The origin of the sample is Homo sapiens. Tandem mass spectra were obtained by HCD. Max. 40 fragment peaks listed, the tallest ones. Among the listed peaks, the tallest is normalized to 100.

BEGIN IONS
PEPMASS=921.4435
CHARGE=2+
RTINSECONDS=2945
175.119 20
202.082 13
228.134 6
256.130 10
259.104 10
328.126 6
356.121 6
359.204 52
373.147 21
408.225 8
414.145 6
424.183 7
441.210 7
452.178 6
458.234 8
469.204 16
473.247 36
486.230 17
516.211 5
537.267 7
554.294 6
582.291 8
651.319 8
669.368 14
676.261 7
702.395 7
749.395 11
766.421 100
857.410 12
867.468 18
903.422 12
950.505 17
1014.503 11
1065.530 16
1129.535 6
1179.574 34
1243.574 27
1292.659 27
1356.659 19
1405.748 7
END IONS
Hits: {"NSGNLLNDM[+15.9949]TPPVNPSR": "99%"}
Mods: oxidation on M9
Calculated monoisotopic mass: 1840.8738 Da
Mass error: -0.7 ppm
Intensity explained: 83%
Bond coverage: 13 of 16
From protein: Calnexin (CANX, P27824)
Protein's organism: Homo sapiens
Measured neutral mass: 1840.872 Da
Labelled peaks: 175.119 -> y1; 202.082 -> b2; 228.134 -> internal NL; 259.104 -> b3; 356.121 -> b4-NH3; 359.204 -> y3; 373.147 -> b4; 408.225 -> internal PPVN; 458.234 -> a5; 469.204 -> b5-NH3; 473.247 -> y4; 486.230 -> b5; 582.291 -> b6-NH3; 669.368 -> y6; 749.395 -> y7-NH3; 766.421 -> y7; 867.468 -> y8; 950.505 -> y9-CH4SO; 1014.503 -> y9; 1065.530 -> y10-CH4SO; 1129.535 -> y10; 1179.574 -> y11-CH4SO; 1243.574 -> y11; 1292.659 -> y12-CH4SO; 1356.659 -> y12; 1405.748 -> y13-CH4SO